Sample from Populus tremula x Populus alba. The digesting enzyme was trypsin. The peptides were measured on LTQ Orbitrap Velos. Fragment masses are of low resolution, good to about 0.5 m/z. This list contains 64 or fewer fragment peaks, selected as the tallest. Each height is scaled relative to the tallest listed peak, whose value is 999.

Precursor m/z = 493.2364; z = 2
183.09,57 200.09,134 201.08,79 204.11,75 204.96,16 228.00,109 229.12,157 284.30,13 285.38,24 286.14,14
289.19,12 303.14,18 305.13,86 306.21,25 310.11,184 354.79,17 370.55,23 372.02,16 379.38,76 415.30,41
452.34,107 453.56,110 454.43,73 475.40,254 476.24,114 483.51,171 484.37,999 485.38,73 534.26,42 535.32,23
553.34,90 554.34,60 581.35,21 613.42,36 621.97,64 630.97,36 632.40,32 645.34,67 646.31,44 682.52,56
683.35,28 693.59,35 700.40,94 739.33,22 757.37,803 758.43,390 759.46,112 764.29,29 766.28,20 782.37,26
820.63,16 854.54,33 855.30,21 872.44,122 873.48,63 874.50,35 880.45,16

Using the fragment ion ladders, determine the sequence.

Neutral mass 984.458 Da (precursor m/z 493.2364, 2+).

Take water plus a proton (19.018) as the start and read the y series from the C-terminus:
y2 204.11: +185.09 = perhaps A + N, or G + K/Q (order unknown)
y3 305.13: +101.02 = T
y4 452.34: +147.21 = F
y5 553.34: +101.00 = T
y6 700.40: +147.06 = tentatively F, or M(+15.99)
y7 757.37: +56.97 = G
y8 872.44: +115.07 = D
The last y ion falls 113.03 short of MH+, which corresponds to L/I

Reading from the N-terminal end, the b series starts at a proton (1.007):
b2 229.12: +228.11 = perhaps D + L/I, or E + V, or M + P, or N + N (order unknown)
b(n) 534.26: +305.14 = a gap of unknown composition
b(n) 782.37: +248.11 = perhaps F + T, or M(+15.99) + T (order unknown)
From the last b ion to the whole peptide (MH+, less water): 185.08 = perhaps A + N, or G + K/Q (order unknown)

Reading, N- to C-terminus: LDG<gap 147.06>TFT<gap 185.09> (unresolved stretches are given as masses). Any L could be I.

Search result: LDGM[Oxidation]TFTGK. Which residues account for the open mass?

The gap of 147.06 is M[Oxidation], calculated 147.035.
The gap of 185.09 is GK, calculated 185.116.
Total: 984.459 Da calculated, 984.458 Da from the precursor.

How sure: very high
Peak identities: 204.11 y2; 305.13 y3; 452.34 y4; 553.34 y5; 700.40 y6; 757.37 y7; 379.38 y7^2; 872.44 y8; 229.12 b2; 534.26 b5; 782.37 b7; 739.33 y7-H2O; 415.30 b4-H2O; 764.29 b7-H2O; 484.37 precursor-H2O^2; 758.43 y7 iso1; 873.48 y8 iso1